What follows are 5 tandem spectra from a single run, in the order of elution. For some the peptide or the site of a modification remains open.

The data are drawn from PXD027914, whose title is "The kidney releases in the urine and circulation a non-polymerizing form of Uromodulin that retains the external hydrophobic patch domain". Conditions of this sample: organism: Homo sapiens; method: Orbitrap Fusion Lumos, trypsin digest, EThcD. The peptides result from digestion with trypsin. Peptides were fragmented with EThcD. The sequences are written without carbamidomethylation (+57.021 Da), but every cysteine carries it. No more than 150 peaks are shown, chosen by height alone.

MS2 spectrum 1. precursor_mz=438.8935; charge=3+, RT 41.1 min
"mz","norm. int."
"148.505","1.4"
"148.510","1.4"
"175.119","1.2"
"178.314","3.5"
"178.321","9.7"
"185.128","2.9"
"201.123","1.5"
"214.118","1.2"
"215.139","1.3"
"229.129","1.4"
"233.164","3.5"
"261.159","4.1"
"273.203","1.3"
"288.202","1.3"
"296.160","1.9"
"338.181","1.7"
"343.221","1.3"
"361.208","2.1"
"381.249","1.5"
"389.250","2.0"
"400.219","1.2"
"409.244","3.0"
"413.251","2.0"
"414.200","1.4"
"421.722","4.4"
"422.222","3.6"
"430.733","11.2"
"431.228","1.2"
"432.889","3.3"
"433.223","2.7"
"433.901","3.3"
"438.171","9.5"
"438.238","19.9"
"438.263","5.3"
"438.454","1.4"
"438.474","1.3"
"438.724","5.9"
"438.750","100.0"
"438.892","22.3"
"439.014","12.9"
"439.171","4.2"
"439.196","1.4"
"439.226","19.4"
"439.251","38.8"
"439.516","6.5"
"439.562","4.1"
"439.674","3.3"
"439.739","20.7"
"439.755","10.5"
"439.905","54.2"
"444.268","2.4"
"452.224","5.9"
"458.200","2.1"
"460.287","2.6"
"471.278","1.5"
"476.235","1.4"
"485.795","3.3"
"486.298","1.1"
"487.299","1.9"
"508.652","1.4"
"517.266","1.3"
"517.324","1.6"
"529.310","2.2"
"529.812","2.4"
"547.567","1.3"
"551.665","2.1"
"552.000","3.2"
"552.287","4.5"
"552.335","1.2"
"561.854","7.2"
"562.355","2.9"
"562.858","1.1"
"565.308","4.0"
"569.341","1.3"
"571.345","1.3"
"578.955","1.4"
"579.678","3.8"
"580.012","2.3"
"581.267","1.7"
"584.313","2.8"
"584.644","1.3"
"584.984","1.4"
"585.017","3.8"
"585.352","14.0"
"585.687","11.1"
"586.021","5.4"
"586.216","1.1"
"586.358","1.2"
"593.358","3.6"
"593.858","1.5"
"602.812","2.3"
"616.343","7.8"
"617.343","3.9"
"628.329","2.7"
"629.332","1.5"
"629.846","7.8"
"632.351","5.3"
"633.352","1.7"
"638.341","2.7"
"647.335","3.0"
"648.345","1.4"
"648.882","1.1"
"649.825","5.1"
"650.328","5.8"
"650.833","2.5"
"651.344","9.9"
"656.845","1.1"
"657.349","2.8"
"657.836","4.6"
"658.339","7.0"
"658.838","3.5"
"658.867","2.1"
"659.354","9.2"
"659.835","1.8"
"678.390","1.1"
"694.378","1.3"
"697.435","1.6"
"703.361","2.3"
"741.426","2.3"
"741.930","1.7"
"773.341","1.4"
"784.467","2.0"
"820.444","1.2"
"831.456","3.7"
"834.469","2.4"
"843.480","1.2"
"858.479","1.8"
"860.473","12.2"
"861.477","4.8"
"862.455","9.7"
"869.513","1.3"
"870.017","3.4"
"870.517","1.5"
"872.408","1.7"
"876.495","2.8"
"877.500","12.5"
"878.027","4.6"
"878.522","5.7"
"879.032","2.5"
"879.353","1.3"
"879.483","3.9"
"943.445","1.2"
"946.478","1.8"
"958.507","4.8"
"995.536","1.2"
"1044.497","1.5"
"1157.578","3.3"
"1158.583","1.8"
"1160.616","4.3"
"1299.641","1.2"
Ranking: unidentified
Observed mass: 1313.659 Da

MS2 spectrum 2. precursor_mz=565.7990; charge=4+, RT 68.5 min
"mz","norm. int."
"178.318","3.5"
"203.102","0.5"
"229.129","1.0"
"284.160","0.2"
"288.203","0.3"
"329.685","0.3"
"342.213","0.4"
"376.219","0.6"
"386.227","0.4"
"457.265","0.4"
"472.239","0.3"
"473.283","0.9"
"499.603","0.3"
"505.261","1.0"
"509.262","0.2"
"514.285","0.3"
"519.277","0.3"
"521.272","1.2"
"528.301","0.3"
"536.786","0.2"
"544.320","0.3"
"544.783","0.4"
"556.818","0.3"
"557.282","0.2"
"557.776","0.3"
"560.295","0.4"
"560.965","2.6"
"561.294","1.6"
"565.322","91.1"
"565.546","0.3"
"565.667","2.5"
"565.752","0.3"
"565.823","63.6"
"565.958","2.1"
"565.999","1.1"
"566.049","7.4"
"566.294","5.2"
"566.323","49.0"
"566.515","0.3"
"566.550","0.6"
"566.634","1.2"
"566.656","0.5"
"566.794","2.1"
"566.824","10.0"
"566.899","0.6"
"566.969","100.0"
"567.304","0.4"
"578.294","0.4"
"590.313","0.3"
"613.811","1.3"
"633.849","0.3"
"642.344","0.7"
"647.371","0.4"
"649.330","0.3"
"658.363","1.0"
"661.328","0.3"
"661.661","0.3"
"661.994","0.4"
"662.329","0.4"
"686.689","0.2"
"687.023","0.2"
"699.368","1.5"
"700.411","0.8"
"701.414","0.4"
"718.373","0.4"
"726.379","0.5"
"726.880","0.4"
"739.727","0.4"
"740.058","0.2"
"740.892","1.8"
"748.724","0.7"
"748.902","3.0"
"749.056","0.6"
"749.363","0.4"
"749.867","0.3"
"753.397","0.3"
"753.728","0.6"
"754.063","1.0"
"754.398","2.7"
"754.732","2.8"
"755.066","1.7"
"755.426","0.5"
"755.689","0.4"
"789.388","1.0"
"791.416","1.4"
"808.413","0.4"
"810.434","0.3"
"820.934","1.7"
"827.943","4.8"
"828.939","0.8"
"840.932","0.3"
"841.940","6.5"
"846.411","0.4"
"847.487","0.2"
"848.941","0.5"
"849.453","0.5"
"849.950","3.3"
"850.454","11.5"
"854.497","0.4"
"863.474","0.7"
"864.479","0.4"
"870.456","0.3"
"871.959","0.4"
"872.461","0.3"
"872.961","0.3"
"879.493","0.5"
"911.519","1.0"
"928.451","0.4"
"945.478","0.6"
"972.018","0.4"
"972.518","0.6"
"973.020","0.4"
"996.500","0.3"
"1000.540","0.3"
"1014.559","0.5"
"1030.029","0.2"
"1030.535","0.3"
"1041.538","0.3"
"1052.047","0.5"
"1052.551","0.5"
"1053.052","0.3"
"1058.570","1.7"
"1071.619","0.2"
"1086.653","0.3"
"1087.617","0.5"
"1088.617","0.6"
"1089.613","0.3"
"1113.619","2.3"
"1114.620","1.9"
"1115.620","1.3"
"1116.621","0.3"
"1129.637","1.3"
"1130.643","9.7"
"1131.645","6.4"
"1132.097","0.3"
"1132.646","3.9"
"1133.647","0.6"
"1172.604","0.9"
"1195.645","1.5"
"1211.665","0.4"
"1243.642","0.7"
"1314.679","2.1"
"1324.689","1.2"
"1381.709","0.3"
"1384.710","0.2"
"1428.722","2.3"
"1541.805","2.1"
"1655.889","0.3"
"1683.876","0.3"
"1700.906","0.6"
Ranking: unidentified
Observed mass: 2259.167 Da

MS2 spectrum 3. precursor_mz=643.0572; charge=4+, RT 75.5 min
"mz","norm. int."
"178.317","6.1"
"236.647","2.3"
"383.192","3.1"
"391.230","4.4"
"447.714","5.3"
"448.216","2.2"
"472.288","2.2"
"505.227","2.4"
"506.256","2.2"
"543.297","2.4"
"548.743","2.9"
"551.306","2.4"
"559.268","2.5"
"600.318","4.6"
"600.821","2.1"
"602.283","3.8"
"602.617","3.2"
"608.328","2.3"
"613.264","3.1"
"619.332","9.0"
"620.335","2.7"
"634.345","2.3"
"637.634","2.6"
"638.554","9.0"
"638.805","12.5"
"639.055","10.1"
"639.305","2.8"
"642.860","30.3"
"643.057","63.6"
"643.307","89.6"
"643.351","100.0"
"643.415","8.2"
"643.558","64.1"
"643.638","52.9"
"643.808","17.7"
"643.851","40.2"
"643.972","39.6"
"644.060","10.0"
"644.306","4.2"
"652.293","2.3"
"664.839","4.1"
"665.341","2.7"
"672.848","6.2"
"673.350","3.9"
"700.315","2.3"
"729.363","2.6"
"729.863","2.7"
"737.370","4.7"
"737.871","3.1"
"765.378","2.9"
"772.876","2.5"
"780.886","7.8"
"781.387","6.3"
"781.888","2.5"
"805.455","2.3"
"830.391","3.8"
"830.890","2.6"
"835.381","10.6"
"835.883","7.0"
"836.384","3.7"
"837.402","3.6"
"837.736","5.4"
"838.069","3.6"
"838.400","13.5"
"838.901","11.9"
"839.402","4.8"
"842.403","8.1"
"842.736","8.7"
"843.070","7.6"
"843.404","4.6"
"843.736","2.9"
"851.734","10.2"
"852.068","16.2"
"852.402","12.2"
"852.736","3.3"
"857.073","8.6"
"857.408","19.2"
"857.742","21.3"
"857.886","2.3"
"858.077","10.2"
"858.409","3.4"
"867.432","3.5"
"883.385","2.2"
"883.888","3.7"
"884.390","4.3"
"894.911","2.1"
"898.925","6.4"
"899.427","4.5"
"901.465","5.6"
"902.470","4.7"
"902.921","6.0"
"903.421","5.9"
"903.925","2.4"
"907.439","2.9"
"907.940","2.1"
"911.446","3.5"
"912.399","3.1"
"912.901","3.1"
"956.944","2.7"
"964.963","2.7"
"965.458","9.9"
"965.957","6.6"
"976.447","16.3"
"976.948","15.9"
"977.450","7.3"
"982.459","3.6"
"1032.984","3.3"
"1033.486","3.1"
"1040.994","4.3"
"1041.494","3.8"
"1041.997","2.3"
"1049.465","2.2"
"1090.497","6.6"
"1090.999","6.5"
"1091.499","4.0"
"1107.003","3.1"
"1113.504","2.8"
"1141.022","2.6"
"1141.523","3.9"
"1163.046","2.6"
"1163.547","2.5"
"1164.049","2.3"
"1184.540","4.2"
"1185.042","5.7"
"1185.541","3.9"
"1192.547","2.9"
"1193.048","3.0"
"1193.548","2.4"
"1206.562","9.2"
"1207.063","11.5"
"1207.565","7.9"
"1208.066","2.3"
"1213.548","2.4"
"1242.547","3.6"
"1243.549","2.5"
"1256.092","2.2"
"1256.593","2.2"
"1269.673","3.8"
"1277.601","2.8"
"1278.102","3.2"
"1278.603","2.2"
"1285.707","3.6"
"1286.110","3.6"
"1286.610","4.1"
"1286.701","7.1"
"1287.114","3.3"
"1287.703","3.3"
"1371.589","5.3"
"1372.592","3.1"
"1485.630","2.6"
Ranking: unassigned
Observed mass: 2568.200 Da

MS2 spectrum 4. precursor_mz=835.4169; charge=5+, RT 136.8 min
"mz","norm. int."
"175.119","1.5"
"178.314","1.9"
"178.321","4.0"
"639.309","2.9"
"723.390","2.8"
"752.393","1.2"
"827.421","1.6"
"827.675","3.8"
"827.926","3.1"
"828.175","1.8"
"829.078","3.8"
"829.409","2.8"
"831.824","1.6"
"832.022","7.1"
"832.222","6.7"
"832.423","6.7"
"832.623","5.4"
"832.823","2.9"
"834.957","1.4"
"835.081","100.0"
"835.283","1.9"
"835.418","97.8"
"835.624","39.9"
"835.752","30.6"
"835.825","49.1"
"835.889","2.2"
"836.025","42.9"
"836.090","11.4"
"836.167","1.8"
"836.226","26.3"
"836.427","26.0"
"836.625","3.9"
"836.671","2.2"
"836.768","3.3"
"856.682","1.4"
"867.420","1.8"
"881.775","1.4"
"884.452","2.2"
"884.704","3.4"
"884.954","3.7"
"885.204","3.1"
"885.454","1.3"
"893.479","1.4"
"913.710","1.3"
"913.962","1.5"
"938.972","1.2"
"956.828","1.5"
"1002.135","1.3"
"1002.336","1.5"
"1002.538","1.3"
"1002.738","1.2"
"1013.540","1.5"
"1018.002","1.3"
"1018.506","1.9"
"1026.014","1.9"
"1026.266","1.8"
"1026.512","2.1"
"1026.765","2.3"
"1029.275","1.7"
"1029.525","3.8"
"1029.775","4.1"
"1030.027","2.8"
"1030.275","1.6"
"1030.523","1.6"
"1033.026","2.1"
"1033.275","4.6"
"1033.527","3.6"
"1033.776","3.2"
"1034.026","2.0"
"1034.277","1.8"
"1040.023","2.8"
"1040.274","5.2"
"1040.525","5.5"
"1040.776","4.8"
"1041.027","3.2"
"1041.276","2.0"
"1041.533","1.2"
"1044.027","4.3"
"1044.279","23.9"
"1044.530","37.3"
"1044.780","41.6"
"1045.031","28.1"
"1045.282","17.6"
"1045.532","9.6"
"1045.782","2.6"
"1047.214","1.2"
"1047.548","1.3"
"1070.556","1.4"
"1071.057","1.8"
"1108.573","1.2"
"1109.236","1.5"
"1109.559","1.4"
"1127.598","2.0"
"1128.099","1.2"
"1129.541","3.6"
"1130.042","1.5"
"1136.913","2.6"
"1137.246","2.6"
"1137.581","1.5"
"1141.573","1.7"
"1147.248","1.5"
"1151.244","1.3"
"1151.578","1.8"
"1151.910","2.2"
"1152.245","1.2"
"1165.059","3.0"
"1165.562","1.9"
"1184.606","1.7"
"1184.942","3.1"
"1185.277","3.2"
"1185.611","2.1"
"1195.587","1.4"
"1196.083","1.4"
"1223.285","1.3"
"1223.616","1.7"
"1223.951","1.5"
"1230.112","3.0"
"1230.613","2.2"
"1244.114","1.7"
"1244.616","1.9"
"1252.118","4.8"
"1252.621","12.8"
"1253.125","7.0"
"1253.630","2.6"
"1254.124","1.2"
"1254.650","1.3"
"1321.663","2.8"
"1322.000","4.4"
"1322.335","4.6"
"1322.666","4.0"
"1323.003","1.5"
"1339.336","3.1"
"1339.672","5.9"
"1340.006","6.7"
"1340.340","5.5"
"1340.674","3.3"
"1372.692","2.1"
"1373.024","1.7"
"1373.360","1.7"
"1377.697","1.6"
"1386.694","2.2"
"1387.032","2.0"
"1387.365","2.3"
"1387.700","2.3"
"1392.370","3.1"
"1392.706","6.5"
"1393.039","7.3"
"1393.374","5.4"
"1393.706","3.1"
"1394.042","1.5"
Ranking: unidentified
Observed mass: 4172.048 Da

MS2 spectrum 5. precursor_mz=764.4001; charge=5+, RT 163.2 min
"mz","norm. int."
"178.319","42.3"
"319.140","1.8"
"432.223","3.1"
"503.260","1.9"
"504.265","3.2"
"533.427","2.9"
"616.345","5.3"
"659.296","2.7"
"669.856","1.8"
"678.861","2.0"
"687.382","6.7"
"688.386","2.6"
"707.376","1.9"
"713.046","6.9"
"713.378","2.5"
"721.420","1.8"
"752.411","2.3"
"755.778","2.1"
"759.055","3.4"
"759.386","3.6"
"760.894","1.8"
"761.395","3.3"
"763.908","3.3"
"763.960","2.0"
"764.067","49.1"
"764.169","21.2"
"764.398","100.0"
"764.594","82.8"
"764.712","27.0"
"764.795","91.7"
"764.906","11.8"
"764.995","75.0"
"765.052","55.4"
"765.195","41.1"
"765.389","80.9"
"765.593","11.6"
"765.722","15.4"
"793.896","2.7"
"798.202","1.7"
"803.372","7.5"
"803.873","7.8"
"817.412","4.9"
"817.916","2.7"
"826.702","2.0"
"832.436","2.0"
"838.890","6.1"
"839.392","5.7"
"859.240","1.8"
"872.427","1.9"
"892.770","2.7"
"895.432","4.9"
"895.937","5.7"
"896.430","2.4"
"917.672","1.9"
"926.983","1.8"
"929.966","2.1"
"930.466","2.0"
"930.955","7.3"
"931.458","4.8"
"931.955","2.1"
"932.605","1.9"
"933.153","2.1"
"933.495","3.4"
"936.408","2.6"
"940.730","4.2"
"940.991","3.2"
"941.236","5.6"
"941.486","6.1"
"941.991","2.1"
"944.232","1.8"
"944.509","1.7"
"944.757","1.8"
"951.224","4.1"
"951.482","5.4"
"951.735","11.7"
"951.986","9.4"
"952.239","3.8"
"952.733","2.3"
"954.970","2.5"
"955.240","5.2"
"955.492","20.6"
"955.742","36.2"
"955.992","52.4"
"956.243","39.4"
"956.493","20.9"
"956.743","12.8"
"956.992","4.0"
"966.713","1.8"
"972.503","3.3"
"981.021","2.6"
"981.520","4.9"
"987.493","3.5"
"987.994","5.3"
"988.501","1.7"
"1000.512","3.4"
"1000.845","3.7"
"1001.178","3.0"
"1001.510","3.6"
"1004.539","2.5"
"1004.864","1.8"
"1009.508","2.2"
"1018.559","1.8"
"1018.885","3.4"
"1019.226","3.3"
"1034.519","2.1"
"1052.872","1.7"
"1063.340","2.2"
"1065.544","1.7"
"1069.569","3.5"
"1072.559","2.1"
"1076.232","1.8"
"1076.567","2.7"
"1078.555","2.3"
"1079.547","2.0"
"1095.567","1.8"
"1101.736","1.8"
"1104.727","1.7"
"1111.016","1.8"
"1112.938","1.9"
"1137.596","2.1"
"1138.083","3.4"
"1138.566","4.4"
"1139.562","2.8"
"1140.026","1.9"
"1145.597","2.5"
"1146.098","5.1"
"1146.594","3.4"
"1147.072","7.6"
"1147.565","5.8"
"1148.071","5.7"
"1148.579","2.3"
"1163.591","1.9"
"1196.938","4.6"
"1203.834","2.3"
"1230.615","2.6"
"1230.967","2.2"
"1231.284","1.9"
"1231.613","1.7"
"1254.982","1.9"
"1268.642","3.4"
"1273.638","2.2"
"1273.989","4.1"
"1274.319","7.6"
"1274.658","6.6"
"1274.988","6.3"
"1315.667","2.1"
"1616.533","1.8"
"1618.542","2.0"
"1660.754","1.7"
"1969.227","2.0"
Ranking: no peptide assigned
Observed mass: 3816.964 Da